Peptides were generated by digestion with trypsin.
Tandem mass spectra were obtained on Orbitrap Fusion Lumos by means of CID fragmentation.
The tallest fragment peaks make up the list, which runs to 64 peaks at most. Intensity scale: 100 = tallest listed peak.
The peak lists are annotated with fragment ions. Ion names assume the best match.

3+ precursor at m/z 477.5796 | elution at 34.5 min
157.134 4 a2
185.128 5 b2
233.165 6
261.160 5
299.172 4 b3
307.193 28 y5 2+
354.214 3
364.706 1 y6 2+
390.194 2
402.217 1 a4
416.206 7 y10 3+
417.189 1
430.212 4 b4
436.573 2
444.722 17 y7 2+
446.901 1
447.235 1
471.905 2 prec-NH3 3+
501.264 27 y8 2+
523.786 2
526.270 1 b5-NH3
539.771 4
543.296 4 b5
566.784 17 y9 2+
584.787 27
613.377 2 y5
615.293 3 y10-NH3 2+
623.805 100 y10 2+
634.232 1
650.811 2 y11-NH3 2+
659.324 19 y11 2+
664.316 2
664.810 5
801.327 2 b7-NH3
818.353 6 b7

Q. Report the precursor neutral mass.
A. It comes to 1429.717 Da, via (m/z − 1.00728) × 3.

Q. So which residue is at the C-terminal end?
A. Arginine [R].

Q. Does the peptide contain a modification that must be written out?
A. Yes, modified as follows: carbamidomethylation on C6.

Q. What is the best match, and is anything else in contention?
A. LANMLC(+57.02)DPNVKR
Confidence: 99%
Runners-up: none